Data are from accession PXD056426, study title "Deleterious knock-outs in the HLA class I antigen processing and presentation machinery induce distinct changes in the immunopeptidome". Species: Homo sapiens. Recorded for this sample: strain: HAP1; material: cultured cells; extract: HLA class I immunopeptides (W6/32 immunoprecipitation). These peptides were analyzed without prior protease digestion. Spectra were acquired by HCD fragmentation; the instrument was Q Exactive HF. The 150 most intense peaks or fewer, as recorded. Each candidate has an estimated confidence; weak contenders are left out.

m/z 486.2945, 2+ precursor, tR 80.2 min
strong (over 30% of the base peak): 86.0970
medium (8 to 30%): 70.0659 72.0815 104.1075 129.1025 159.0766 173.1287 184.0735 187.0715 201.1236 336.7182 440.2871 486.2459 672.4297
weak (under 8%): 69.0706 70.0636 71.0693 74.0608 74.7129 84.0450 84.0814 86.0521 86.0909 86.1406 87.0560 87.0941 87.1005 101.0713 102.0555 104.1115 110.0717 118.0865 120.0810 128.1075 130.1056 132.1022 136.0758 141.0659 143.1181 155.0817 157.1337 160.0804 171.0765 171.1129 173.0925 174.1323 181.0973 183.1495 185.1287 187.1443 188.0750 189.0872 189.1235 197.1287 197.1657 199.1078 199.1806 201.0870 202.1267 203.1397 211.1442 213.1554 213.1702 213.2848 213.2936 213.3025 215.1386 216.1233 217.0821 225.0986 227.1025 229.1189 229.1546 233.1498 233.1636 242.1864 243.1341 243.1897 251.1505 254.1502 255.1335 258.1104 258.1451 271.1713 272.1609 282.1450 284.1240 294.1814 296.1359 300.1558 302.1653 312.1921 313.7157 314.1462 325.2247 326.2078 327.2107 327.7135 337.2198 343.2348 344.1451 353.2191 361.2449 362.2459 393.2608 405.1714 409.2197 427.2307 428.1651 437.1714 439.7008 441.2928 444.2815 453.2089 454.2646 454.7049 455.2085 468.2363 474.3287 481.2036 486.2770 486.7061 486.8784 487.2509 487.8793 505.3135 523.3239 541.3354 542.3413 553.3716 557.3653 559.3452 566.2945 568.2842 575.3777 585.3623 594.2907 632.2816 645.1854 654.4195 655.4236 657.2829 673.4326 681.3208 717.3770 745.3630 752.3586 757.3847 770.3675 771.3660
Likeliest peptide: GEIPTLKTL
Confidence: 0.99
Close rivals: none in contention
Modifications: none
Formula: C44H78N10O14
Calculated mass: 970.5699 Da
Precursor mass error: +4.7 ppm
Matched intensity: 57%
Backbone bonds with an ion: 7 of 8
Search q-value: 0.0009
Species: Homo sapiens
Order taken from the database: G1-E2
Annotation: imm(P) = 70.0659, imm(P) M+1 = 71.0693, imm(T) = 74.0608, imm(E-H2O) = 84.0450, imm(K-NH3) = 84.0814, imm(L/I) = 86.0970, imm(E) = 102.0555, y1 = 132.1022, a2 = 159.0766, a2 M+1 = 160.0804, internal PT-CO = 171.1129, internal PT-H2O = 181.0973, internal IP-CO = 183.1495, b2 = 187.0715, b2 M+1 = 188.0750, internal PT = 199.1078, internal IP = 211.1442, y2-H2O = 215.1386, y4-NH3^2+ = 229.1546, y2 = 233.1498, internal LK = 242.1864, internal EI = 243.1341, internal LK M+1 = 243.1897, a3 = 272.1609, b3-H2O = 282.1450, internal IPT-H2O = 294.1814, b3 = 300.1558, internal IPT = 312.1921, y6-H2O^2+ = 327.7135, y6^2+ = 336.7182, y6^2+ M+1 = 337.2198, y3-H2O = 343.2348, y3 = 361.2449, y3 M+1 = 362.2459, y7^2+ = 393.2608, internal PTLK = 440.2871, internal PTLK M+1 = 441.2928, internal TLKT = 444.2815, y4 = 474.3287, internal PTLKT = 541.3354, internal PTLKT M+1 = 542.3413, y5-H2O = 557.3653, y5 = 575.3777, y6-H2O = 654.4195, y6-H2O M+1 = 655.4236, y6 = 672.4297, y6 M+1 = 673.4326